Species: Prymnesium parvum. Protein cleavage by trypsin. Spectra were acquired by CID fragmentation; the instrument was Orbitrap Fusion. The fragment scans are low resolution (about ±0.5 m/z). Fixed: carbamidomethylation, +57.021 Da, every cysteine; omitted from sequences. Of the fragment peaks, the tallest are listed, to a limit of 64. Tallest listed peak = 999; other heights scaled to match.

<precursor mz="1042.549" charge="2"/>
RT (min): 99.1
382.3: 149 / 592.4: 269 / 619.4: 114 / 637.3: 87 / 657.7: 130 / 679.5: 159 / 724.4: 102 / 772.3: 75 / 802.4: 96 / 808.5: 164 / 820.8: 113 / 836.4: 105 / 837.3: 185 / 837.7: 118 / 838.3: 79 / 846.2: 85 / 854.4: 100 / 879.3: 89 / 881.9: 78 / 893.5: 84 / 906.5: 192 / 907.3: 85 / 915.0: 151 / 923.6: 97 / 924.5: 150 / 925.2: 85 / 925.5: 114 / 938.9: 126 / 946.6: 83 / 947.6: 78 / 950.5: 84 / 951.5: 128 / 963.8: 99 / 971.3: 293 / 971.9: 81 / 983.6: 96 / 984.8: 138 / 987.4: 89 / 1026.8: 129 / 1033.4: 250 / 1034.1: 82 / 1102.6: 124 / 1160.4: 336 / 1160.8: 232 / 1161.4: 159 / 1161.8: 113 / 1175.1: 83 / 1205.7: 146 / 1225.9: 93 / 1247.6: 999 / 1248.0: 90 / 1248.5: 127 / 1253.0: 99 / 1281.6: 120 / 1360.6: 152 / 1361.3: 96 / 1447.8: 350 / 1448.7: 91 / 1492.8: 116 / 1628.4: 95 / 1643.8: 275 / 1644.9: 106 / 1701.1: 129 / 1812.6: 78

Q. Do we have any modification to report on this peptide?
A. No, there is none to report.

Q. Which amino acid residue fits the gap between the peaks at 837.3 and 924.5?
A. Here the gap is 87.2, a match for serine (S) with its residue mass of 87.0.

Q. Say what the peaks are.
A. y6 592.4, y7 +S 679.5, y8 +E 808.5, y9 +A 879.3, y10 +A 950.5, y12 +PL 1160.4, y13 +S 1247.6, y14 +L 1360.6, y15 +S 1447.8, y17 +PV 1643.8, y18 +G 1701.1, y20^2 +GA 915.0, b8 637.3, b9 +S 724.4, b10 +L 837.3, b11 +S 924.5, b14 +PLA 1205.7, b17 +AES 1492.8, b8-H2O 619.4, b11-H2O 906.5, parent-H2O^2 1033.4, b11-H2O 13C 907.3, y15 13C 1448.7, y17 13C 1644.9

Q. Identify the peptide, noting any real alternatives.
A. {"AAIGAGPVSLSPLAAESPSFGGK": "99%"}

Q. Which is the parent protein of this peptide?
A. 5'-3' exoribonuclease (AB1Y20_013361, A0AB34IL45), residues 714 to 736.

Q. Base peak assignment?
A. m/z 1247.6 = y13; the last 13 residues (SPLAAESPSFGGK), charge 1+.

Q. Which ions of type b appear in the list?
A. b8, b9, b10, b11, b14 and b17.